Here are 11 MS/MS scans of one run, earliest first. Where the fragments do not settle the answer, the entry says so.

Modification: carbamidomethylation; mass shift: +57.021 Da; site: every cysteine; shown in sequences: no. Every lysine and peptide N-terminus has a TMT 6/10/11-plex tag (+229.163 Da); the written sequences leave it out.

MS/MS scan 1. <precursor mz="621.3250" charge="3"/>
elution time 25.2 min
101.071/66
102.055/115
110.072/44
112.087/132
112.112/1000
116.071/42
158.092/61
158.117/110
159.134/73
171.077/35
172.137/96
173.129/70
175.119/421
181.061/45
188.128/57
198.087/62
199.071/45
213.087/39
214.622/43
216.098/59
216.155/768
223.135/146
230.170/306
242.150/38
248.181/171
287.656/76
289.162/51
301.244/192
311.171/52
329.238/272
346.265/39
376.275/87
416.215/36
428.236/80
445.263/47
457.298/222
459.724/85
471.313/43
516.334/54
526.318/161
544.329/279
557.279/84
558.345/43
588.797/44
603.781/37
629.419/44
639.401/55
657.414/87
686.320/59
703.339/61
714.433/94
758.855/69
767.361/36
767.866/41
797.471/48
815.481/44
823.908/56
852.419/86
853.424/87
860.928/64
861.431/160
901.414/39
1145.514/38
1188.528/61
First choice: LQSVGTENTEENRR
ID confidence: 0.75
Peak annotations: y1 +R (175.12); y3 +NR (445.26); y3(2+) (223.14); y4(2+) +E (287.66); y7(2+) +NTE (459.72); b2 +LQ (471.31); b3 +S (558.35); b4 +V (657.41); b5 +G (714.43); b6 +T (815.48); y1-17 (158.09); y3-17 (428.24); y3-17(2+) (214.62); y4-17 (557.28); y5-17 (686.32); y7-17 (901.41); y10-17 (1188.53); b4-18 (639.40); b6-18 (797.47); a4 (629.42); immonium Q (101.07); immonium E (102.06); immonium R-17 (112.09); tag ion (230.17)

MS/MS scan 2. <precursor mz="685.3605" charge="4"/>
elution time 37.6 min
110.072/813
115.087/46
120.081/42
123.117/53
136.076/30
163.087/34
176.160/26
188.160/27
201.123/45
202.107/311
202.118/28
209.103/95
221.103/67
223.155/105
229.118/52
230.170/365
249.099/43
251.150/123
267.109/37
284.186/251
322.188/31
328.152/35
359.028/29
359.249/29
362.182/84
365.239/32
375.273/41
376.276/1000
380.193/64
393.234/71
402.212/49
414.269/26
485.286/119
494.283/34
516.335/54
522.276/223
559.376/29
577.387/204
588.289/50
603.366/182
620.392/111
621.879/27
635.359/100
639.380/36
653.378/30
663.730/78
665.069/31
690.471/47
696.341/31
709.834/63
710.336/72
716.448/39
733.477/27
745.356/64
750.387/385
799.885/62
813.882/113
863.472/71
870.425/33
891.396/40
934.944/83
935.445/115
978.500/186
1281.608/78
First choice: YEIDLDTSDHAHLEHISR[+0.9840]K
ID confidence: 0.90
Precursor mass error: +1.9 ppm
Bond coverage: 15 of 18
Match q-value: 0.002
Peak annotations: y1 +K (376.28); y3 +SR[+0.9840] (620.39); y4 +I (733.48); b1 +Y (393.23); b2 +E (522.28); b3 +I (635.36); b4 +D (750.39); b5 +L (863.47); b6 +D (978.50); b9 +TSD (1281.61); b10(2+) +H (709.83); b11(2+) +A (745.36); b12(2+) +H (813.88); b13(2+) +L (870.43); b14(2+) +E (934.94); y1-17 (359.25); y2-17 (516.34); y3-17 (603.37); y4-17 (716.45); a1 (365.24); a2 (494.28); internal IS (201.12); internal HA (209.10); internal HL-28 (223.16); internal ID (229.12); internal EH-18 (249.10); internal HL (251.15); internal EH (267.11); internal AHL (322.19); internal HLE-18 (362.18); internal HLE (380.19); immonium H (110.07); immonium Y (136.08); tag ion (230.17); b10(2+) M+1 (710.34); b14(2+) M+1 (935.45)

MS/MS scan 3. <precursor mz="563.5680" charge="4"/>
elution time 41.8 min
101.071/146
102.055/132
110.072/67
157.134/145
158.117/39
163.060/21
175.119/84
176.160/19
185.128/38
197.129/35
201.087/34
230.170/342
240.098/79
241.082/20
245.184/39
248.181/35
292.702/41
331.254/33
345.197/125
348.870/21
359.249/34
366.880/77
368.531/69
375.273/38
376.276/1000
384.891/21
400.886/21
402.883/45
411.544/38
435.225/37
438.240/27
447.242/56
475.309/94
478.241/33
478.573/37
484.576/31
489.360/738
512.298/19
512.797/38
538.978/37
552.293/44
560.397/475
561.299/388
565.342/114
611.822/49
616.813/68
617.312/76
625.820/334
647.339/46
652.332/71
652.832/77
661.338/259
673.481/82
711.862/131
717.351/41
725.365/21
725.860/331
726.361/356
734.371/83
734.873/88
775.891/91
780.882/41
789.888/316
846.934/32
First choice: DLQLRLDEAEQLALK + a potassium ion in place of a proton (+37.956 Da) (site open)
ID confidence: 0.90
Peak annotations: y1 +K (376.28); y2 +L (489.36); y2(2+) (245.18); y3 +A (560.40); y4 +L (673.48); b1 +D (345.20); b7(2+) (561.30); b8(2+) +E (625.82); b9(2+) +A (661.34); b10(2+) +E (725.86); b11(2+) +Q (789.89); y1-17 (359.25); b7-18(2+) (552.29); b8-18(2+) (616.81); b8-17(2+) (617.31); b9-18(2+) (652.33); b9-17(2+) (652.83); b10-17(2+) (717.35); b11-18(2+) (780.88); internal LA-28 (157.13); internal LA (185.13); internal EA (201.09); immonium Q (101.07); immonium E (102.06); tag ion (230.17); b10(2+) M+1 (726.36)

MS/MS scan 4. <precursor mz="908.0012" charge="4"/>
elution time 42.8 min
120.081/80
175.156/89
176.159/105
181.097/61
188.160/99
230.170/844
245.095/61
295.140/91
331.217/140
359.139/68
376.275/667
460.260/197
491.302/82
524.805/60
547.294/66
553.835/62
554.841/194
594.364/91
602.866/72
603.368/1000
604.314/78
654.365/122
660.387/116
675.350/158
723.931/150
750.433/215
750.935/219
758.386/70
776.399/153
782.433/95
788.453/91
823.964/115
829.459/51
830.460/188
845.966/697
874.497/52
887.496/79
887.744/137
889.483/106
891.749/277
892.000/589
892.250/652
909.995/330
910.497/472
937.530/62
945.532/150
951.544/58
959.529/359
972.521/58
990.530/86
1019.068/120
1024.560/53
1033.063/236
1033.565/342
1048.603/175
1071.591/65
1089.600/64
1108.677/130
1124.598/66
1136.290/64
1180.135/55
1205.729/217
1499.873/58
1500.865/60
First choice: TESGATLTVKEDQVFPM[+15.9949]NPPKYDK picked at isotope +1
ID confidence: 0.85
Also possible: TESGATLTVKEDQVFP[+15.9949]MNPPKYDK picked at isotope +1 (confidence 0.15)
Bond coverage: 21 of 23
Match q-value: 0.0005
Peak annotations, taking the likeliest candidate: y1 +K (376.28); y2 +D (491.30); y3 +Y (654.37); y5 +PK (1108.68); y5(2+) (554.84); y6 +P (1205.73); y6(2+) (603.37); y7(2+) +N (660.39); y9(2+) +PM[+15.9949] (782.43); b1 +T (331.22); b2 +E (460.26); b3 +S (547.29); b4 +G (604.31); b5 +A (675.35); b6 +T (776.40); b7 +L (889.48); b8 +T (990.53); b9 +V (1089.60); b10(2+) +K (723.93); b11(2+) +E (788.45); b12(2+) +D (845.97); b13(2+) +Q (910.00); b14(2+) +V (959.53); b15(2+) +F (1033.06); y6-18(2+) (594.36); y9-64(2+) (750.43); b6-18 (758.39); b8-18 (972.52); b9-18 (1071.59); precursor-64(4+) (891.75); internal PM[+15.9949] (245.10); internal PM[+15.9949]N (359.14); internal PPKYD (830.46); internal PM[+15.9949]NPPK (910.50); immonium F (120.08); tag ion (230.17); y9-64(2+) M+1 (750.94); precursor-64(4+) M+1 (892.00); precursor-64(4+) M+2 (892.25); b15(2+) M+1 (1033.57)

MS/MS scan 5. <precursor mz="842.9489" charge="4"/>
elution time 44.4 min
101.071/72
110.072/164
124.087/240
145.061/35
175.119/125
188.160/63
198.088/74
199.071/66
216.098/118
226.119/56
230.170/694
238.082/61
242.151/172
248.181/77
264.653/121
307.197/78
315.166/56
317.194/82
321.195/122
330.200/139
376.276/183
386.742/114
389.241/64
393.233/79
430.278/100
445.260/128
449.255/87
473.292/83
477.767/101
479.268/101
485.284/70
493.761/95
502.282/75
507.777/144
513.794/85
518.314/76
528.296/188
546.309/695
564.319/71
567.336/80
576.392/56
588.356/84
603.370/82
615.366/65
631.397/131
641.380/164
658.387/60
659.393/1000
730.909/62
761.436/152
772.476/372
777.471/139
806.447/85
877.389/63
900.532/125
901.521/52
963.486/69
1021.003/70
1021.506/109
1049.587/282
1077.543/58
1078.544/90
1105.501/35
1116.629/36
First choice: SQTIIQSGAVIDCEDKN[+0.9840]GNTPLHIAAR picked at isotope +1
ID confidence: 0.90
Bond coverage: 15 of 26
Peak annotations: y1 +R (175.12); y3 +AA (317.19); y4 +I (430.28); y5 +H (567.34); y7 +PL (777.47); y7(2+) (389.24); y10 +GNT (1049.59); y12(2+) +KN[+0.9840] (761.44); y15(2+) +CED (963.49); y16(2+) +D (1021.00); y17(2+) +I (1077.54); b2 +SQ (445.26); b3 +T (546.31); b4 +I (659.39); b5 +I (772.48); b6 +Q (900.53); b3-18 (528.30); b4-18 (641.38); a3 (518.31); a4 (631.40); internal SG (145.06); internal QS-18 (198.09); internal QS (216.10); internal IQ (242.15); internal SGAV (315.17); internal DK (473.29); immonium Q (101.07); immonium H (110.07); tag ion (230.17); y16(2+) M+1 (1021.51)

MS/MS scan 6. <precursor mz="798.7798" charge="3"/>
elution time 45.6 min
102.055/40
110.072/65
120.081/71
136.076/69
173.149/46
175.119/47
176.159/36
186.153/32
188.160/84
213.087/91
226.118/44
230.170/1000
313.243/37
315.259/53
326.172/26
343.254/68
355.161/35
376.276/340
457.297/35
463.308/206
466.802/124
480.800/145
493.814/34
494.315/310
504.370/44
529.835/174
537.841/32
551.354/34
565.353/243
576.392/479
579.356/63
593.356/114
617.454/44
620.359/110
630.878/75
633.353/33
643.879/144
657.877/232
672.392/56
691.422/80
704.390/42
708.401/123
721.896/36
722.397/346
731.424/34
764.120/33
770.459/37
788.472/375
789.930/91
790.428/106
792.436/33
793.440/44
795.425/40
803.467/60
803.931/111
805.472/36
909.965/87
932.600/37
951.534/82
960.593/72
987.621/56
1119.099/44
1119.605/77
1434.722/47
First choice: LN[-17.0265]YKPQEEYPDLSK
ID confidence: 0.40
Also possible: LNYKPQ[-17.0265]EEYPDLSK (confidence 0.25)
Peak annotations, taking the likeliest candidate: y1 +K (376.28); y2 +S (463.31); y3 +L (576.39); y4 +D (691.42); y5 +P (788.47); y6 +Y (951.53); y10 (1434.72); b1 +L (343.25); b4 +N[-17.0265]YK (960.59); b4(2+) (480.80); b6(2+) +PQ (593.36); b7(2+) +E (657.88); b8(2+) +E (722.40); b9(2+) +Y (803.93); b11(2+) +PD (909.97); y5-18 (770.46); a1 (315.26); a4 (932.60); internal PD (213.09); internal PQ (226.12); internal PDL (326.17); internal PQE (355.16); immonium E (102.06); immonium Y (136.08); tag ion (230.17)

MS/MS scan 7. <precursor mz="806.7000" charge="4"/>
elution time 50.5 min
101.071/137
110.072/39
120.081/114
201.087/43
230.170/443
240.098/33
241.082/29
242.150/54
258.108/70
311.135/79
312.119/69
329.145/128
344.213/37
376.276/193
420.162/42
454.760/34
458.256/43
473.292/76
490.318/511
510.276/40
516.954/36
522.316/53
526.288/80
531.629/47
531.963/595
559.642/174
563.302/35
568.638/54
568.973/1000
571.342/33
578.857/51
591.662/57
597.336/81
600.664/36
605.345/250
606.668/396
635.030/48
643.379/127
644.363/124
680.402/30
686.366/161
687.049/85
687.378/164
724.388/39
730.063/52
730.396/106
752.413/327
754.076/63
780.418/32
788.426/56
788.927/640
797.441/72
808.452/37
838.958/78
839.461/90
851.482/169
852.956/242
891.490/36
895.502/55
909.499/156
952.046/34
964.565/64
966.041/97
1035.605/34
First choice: NNIDKLEGDHQLIQ[-17.0265]EALVFDNK
ID confidence: 0.20
Also possible: NNIDKLEGDHQ[-17.0265]LIQEALVFDNK (confidence 0.20)
Peak annotations, taking the likeliest candidate: y1 +K (376.28); y2 +N (490.32); y3 +D (605.35); y4 +F (752.41); y5 +V (851.48); y6 +L (964.57); y7 +A (1035.61); b1 +N (344.21); b2 +N (458.26); b3 +I (571.34); b4 +D (686.37); b5(2+) +K (522.32); b6(2+) +L (578.86); b7(2+) +E (643.38); b14(3+) (687.38); b15(3+) +E (730.40); b16(3+) +A (754.08); y2-17 (473.29); b10-18(2+) (788.93); b11-18(2+) (852.96); b12-18(2+) (909.50); b13-18(2+) (966.04); internal EA (201.09); internal Q[-17.0265]E (241.08); internal QL (242.15); internal Q[-17.0265]EA (312.12); immonium Q (101.07); immonium H (110.07); immonium F (120.08); tag ion (230.17)

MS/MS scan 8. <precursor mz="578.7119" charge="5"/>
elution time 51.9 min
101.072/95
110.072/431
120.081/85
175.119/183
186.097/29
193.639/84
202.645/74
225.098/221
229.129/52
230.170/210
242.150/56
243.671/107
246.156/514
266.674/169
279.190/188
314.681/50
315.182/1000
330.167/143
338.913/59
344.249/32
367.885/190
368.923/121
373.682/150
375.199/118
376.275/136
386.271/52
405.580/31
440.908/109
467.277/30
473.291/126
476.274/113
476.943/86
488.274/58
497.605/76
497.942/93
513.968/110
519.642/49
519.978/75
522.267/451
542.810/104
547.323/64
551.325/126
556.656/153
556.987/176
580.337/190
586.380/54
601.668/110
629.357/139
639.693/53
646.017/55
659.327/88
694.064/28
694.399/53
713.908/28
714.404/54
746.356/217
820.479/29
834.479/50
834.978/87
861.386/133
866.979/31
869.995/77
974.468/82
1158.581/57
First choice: RQN[+0.9840]KDLM[+15.9949]ELQALIDSHFEAR
ID confidence: 0.95
Precursor mass error: +0.4 ppm
Bond coverage: 15 of 19
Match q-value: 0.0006
Peak annotations: y1 +R (175.12); y2 +A (246.16); y3 +E (375.20); y4 +F (522.27); y5 +H (659.33); y5(2+) (330.17); y6 +S (746.36); y6(2+) (373.68); y7 +D (861.39); y8 +I (974.47); y10 +AL (1158.58); b1 +R (386.27); b1(2+) (193.64); b3 +QN[+0.9840] (629.36); b3(2+) (315.18); b5(2+) +KD (551.33); b5(3+) (367.89); b6(3+) +L (405.58); b8(3+) +M[+15.9949]E (497.61); b11(3+) +LQA (601.67); y2-17 (229.13); b5-17(2+) (542.81); internal SH (225.10); internal LQ (242.15); internal N[+0.9840]K (473.29); internal KDL (586.38); immonium Q (101.07); immonium H (110.07); immonium F (120.08); tag ion (230.17); b8(3+) M+1 (497.94)

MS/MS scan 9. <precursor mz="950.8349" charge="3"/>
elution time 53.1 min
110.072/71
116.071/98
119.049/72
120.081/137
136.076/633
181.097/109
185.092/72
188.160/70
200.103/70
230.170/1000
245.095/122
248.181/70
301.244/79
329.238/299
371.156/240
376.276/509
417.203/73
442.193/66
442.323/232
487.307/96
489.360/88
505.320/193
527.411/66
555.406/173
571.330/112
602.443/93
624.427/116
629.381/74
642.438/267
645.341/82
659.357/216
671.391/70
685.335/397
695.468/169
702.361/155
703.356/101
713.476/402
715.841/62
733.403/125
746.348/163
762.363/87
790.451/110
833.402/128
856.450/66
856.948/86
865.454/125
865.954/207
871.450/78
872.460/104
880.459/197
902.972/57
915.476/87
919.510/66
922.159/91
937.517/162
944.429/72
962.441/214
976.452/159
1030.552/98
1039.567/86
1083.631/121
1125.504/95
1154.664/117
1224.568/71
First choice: VIISAPSADAPMFVM[+15.9949]GVNHEKY
ID confidence: 0.40
Also possible: VIISAPSADAPM[+15.9949]FVMGVNHEKY (confidence 0.30)
Peak annotations, taking the likeliest candidate: b1 +V (329.24); b2 +I (442.32); b3 +I (555.41); b4 +S (642.44); b5 +A (713.48); b9 (1083.63); b10 +A (1154.66); b4-18 (624.43); b5-18 (695.47); a1 (301.24); a3 (527.41); internal PSAD (371.16); internal PSADA (442.19); immonium H (110.07); immonium F (120.08); immonium Y (136.08); tag ion (230.17)

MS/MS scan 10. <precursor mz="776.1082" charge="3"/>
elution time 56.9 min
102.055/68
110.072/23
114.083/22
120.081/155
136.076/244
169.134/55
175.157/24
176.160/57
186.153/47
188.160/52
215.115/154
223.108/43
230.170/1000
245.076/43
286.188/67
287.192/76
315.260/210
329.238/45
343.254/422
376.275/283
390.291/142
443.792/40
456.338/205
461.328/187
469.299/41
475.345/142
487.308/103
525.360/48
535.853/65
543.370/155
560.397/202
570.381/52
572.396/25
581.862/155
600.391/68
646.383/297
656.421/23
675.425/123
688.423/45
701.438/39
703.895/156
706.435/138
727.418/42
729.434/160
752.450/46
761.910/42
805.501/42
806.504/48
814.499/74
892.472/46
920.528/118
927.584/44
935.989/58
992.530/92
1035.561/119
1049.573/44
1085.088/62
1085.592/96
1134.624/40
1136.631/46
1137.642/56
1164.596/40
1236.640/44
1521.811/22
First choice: none found

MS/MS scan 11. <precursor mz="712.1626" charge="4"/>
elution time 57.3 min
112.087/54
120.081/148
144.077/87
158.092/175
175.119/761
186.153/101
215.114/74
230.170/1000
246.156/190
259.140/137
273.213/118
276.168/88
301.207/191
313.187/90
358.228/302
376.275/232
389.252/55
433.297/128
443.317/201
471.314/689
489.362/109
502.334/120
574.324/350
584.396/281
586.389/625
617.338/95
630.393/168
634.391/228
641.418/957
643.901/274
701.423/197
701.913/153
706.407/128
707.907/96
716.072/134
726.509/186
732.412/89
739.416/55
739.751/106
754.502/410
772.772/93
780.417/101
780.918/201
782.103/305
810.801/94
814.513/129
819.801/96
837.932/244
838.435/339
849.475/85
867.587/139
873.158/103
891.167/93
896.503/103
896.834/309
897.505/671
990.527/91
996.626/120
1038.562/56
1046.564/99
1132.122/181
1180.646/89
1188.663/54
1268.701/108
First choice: AGLLGLLEEM[+31.9898]RDDKLAQLITR
ID confidence: 0.85
Precursor mass error: +2.3 ppm
Bond coverage: 18 of 20
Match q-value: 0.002
Peak annotations: y1 +R (175.12); y2 +T (276.17); y3 +I (389.25); y4 +L (502.33); y5 +Q (630.39); y6 +A (701.42); y7 +L (814.51); y8(2+) +K (586.39); y9(2+) +D (643.90); y12(3+) +M[+31.9898]RD (574.32); y13(3+) +E (617.34); y15(2+) +LE (1046.56); b1 +A (301.21); b2 +G (358.23); b3 +L (471.31); b4 +L (584.40); b5 +G (641.42); b6 +L (754.50); b7 +L (867.59); b8 +E (996.63); b12(2+) (780.42); b13(2+) +D (837.93); b16(3+) +KLA (739.42); b17(3+) +Q (782.10); b18(3+) +L (819.80); b20(3+) +IT (891.17); y1-17 (158.09); y2-17 (259.14); a1 (273.21); a3 (443.32); a6 (726.51); precursor-17(4+) (707.91); internal LAQ (313.19); immonium R-17 (112.09); tag ion (230.17); b16(3+) M+1 (739.75); b13(2+) M+1 (838.44)

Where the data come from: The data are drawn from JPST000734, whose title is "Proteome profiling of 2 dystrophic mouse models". Taxon: Mus musculus. Conditions of this sample: strain: C57BL/6 background; material: tibialis anterior muscle; health: mixed: healthy and Duchenne muscular dystrophy models; multiplexed genotypes: wild type, mdx, mdx52 (3 mice each); fraction: IEF fraction 67. Digested with trypsin. Mass spectrometer Q Exactive, fragmentation HCD.